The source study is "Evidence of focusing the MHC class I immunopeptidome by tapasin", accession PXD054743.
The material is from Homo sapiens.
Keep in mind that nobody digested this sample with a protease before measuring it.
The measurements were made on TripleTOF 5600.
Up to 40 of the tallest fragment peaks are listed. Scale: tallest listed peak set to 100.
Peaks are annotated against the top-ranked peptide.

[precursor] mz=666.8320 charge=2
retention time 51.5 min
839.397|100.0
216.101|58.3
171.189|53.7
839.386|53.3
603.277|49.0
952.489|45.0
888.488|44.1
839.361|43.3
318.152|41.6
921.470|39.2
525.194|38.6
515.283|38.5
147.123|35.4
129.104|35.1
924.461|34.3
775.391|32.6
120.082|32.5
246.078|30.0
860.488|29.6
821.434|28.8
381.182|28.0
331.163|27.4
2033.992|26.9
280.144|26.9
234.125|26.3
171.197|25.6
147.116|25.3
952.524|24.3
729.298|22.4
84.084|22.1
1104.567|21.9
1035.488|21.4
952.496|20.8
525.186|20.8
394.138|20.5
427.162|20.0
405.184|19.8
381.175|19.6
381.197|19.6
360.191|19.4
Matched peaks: 381.175 (y3), 405.184 (b3), 839.397 (b7), 952.489 (b8), 888.488 (b8-CH4SO), 120.082 (Imm-F)
Putative peptide: KEM(+15.99)YTLGITNF - high, 90%
Mods: oxidation on M3
Calculated monoisotopic mass: 1331.6431 Da
Backbone bonds with an ion: 3 of 10
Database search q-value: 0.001
From protein: Actin-related protein 2/3 complex subunit 3 (ARPC3, O15145)
Residues: 93-103
Taxon: Homo sapiens
Order not shown by the fragments: K1-M3, Y4-G7, T9-F11